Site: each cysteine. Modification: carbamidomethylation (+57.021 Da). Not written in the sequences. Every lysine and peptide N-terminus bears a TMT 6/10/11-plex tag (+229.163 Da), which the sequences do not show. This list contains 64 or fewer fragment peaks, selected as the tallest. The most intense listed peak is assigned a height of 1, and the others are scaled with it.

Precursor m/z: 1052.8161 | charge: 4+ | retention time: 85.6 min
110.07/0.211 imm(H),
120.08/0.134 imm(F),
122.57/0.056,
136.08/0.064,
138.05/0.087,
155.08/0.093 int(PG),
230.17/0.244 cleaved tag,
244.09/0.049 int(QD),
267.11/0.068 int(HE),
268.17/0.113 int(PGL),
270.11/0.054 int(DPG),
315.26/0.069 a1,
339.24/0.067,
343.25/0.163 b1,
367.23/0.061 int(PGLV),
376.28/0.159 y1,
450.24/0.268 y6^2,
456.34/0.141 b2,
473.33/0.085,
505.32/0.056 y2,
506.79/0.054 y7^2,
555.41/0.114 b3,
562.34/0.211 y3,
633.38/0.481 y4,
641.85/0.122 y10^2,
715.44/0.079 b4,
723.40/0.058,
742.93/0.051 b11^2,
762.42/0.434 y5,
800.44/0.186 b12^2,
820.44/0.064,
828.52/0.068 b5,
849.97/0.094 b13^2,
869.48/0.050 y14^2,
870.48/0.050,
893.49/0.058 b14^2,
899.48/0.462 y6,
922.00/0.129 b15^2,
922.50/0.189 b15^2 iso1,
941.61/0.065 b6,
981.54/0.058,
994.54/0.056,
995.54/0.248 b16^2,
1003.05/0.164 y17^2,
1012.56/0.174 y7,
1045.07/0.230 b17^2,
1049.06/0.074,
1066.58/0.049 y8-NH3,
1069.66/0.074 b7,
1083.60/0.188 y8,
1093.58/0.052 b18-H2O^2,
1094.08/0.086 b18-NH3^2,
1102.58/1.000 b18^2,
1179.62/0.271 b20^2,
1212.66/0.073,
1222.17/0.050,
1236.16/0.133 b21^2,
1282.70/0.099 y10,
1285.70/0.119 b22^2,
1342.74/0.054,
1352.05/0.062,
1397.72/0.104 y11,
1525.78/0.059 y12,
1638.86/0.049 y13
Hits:
#1 ILVCLLQGSRDDVSGFVDPGLVLQDAQALHEAGEK (high)
Calculated mass: 4207.2353 Da; Error: +0.0 ppm; Backbone bonds with an ion: 29 of 34; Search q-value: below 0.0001; Species: Mus musculus; Observed mass: 4207.235 Da; Stretches of unproven order: G8-D11, P19-G20, A26-Q27

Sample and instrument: Sample organism: Mus musculus. Recorded for this sample: strain: C57BL/6N; sex: male and female mixed in TMT set. Proteolytic enzyme: trypsin. The instrument in this experiment was Orbitrap Exploris 240; ions were fragmented by HCD.